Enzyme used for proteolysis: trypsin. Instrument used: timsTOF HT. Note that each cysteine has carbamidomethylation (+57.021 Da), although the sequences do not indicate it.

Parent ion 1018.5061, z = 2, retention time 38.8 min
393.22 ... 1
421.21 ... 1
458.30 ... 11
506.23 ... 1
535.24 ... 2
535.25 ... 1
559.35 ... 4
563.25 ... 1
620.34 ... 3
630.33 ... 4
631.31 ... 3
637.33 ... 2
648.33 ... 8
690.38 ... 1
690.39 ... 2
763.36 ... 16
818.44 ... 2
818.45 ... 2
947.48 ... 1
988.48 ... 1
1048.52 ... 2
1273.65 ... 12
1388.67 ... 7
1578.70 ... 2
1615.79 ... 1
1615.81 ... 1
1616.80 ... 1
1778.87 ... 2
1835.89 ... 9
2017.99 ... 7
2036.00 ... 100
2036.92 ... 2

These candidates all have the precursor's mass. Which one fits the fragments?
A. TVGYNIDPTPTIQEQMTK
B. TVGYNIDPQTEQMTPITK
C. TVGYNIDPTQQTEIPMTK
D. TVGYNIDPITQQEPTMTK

The answer is B. The counts of b and y ions that match are 10 for A, 18 for B, 11 for C and 10 for D.

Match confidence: 0.99
Fragment assignments:
mz,ion
458.30,y4
559.35,y5
690.39,y6
818.45,y7
947.48,y8
1048.52,y9
1273.65,y11
637.33,y11^2
1388.67,y12
1615.79,y14
1778.87,y15
1835.89,y16
421.21,b4
535.25,b5
648.33,b6
763.36,b7
988.48,b9
1578.70,b14
630.33,b6-18
631.31,b6-17
393.22,a4
620.34,a6
2036.00,parent
1616.80,y14 iso1